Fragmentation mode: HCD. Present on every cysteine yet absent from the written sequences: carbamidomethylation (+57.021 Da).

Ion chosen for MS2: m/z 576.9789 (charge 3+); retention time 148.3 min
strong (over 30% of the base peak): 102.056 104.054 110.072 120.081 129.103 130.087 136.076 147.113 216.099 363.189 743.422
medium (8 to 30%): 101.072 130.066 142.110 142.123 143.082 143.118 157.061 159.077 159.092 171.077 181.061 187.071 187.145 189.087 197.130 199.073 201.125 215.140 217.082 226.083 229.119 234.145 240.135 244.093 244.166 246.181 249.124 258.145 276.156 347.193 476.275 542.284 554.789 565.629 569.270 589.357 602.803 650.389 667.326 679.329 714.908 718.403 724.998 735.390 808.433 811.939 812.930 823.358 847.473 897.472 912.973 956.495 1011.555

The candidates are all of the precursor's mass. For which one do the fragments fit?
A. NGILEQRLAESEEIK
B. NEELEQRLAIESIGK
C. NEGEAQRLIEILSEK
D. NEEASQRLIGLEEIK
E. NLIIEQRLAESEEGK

Option C. Matching b and y ions: 1 for A, 4 for B, 10 for C, 3 for D and 1 for E.

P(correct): 0.99
Peaks accounted for:
y1 147.113
y2 276.156
y3 363.189
y4 476.275
y5 589.357
y6 718.403
y11(2+) 650.389
y12(2+) 714.908
y13(2+) 743.422
b2 244.093
y1-18 129.103
y1-17 130.087
y2-18 258.145
y2-17(2+) 130.066
b2-18 226.083
a2 216.099
imm. Q 101.072
imm. E 102.056